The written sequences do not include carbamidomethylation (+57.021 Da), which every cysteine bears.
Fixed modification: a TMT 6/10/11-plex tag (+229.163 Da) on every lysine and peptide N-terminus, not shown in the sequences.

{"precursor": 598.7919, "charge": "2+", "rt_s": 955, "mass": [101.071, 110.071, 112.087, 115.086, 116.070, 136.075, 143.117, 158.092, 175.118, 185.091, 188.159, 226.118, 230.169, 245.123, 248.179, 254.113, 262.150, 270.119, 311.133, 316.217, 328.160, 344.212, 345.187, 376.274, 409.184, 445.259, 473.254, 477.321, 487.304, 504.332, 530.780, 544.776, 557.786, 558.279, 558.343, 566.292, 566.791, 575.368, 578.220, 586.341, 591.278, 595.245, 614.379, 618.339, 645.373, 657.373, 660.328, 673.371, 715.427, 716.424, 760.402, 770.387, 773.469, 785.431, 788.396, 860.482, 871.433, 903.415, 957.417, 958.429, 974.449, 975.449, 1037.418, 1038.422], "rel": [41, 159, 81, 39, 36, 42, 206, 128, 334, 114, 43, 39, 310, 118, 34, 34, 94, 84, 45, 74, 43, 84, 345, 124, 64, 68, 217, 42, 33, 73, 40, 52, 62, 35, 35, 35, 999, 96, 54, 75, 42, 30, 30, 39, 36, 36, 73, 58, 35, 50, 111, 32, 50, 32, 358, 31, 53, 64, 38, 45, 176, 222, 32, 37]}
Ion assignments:
immonium R-NH3 112.087
y1-NH3 158.092
y1 175.118
whole tag 230.169
y2-NH3 245.123
y2 262.150
a1 316.217
b1 344.212
y3-CH4SO 345.187
y3 409.184
a2 445.259
b2 473.254
a3 558.343
precursor-CH4SO 2+ 566.791
b3 586.341
a4 645.373
y6-CH4SO 660.328
b4 673.371
a5 760.402
b5-H2O 770.387
b5 788.396
b6-CH4SO 871.433
Top candidate: NELSDM[+15.9949]SR
Conf.: very strong, 99%
Modifications: oxidation on M6 | Theoretical neutral mass: 1195.5706 Da | Bonds covered: 7 of 7 | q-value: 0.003 | Protein match: Huntingtin-interacting protein 1 (HIP1, O00291) | Location: 119-126 | Neutral mass: 1195.569 Da | Order not shown by the fragments: none

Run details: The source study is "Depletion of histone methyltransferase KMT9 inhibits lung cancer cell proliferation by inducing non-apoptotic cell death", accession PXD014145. The biological source of the sample is Homo sapiens. Experimental condition: strain: A549; material: cells; time: 3 days after transfection; medium: DMEM with 10% fetal calf serum; mixed conditions: siControl and siKMT9alpha knock-down, 4 replicates each. Peptides were produced with trypsin as the protease. Fragmentation was carried out by HCD, with Q Exactive as the instrument.